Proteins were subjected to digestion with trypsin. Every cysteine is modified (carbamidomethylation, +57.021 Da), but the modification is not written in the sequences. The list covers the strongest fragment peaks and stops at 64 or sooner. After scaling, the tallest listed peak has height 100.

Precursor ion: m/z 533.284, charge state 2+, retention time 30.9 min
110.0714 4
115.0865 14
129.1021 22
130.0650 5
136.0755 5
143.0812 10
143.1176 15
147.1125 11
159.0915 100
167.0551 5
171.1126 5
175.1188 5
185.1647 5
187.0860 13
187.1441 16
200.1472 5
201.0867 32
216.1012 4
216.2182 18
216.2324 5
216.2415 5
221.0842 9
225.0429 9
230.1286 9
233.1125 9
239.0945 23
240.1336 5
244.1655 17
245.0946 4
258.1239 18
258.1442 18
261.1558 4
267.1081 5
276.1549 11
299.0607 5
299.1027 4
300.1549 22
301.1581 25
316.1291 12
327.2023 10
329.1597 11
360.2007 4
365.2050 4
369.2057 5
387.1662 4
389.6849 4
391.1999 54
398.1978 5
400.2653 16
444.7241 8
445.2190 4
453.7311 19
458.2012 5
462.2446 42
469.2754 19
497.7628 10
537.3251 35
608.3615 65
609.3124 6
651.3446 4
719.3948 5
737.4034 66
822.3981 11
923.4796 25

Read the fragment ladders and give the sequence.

For precursor m/z 533.284 and charge 2+: neutral mass 1064.553 Da.

In the y series, reading runs from the C-terminus and begins at water plus a proton (19.018):
y1 147.1125: +128.0947 = K
y2 244.1655: +97.0530 = P
y3 400.2653: +156.0998 = R
y4 537.3251: +137.0598 = H
y5 608.3615: +71.0364 = A
y6 737.4034: +129.0419 = E
y7 923.4796: +186.0762 = W
Gap between the last y ion and the whole peptide (MH+): 142.08 = a mass that would fit A + A

b series read N-terminus first; origin at a proton (1.007):
b2 143.0812: +142.0739 = a mass that would fit A + A
b3 329.1597: +186.0785 = W
b4 458.2012: +129.0415 = E
b ion 822.3981: +364.1969 = a stretch of undetermined residues
From the last b ion up to MH+ less water: 225.15 = a gap that fits K + P (order open)

These steps get as far as <gap 142.0739>WEAHRPK, leaving the gaps open.

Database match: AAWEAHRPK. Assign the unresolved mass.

142.0739: AA, 142.074 by calculation
Total: 1064.552 Da calculated, 1064.553 Da from the precursor.

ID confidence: 99%
Assignments: 159.0915 Imm-W | 737.4034 y6 | 608.3615 y5 | 462.2446 y7^2 | 537.3251 y4 | 201.0867 int(EA) | 923.4796 y7 | 129.1021 y1-H2O | 453.7311 y7-NH3^2 | 258.1239 int(AW) | 244.1655 y2 | 400.2653 y3 | 115.0865 a2 | 316.1291 int(WE) | 147.1125 y1 | 329.1597 b3 | 822.3981 b7 | 497.7628 y8^2 | 143.0812 b2 | 230.1286 int(AW-CO) | 458.2012 b4 | 369.2057 y6^2 | 719.3948 y6-H2O | 110.0714 Imm-H | 387.1662 int(AWE) | 365.2050 int(AHR) | 360.2007 y6-H2O^2